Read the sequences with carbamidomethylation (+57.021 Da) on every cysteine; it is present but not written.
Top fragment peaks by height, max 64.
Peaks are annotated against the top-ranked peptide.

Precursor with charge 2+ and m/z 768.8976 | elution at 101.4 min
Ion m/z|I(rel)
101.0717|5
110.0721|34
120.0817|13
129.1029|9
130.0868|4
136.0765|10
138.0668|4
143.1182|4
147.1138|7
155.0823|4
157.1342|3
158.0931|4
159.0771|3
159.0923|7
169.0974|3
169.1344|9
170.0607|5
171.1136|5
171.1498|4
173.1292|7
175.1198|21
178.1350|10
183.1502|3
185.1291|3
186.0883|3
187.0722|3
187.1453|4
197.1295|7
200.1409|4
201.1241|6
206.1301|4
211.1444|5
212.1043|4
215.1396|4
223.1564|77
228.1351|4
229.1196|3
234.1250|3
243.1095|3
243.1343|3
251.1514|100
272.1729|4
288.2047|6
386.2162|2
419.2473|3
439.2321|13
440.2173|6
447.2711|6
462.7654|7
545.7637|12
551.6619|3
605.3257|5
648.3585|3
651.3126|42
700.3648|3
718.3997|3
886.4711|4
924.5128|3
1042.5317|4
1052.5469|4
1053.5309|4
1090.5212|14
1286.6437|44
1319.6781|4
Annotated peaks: 175.1198 is y1, 439.2321 is y3, 651.3126 is y5, 440.2173 is y7 2+, 1090.5212 is y9, 545.7637 is y9 2+, 1286.6437 is y11, 700.3648 is y12 2+, 251.1514 is b2, 447.2711 is b4, 158.0931 is y1-NH3, 223.1564 is a2, 169.1344 is internal PV-CO, 183.1502 is internal LP-CO, 197.1295 is internal PV, 200.1409 is internal NL-CO, 201.1241 is internal LD-CO, 211.1444 is internal LP, 212.1043 is internal PN, 228.1351 is internal NL, 229.1196 is internal LD, 110.0721 is imm. H, 136.0765 is imm. Y
Peptide call: HLPVPNLDPDTYR
ID confidence: firm
Modifications: none; Theoretical neutral mass: 1535.7732 Da; Share of listed intensity explained: 70%; Protein's organism: Homo sapiens

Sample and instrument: The sample derives from Homo sapiens. The sample: method: Q Exactive, LC-MS/MS. Fragmentation technique: HCD.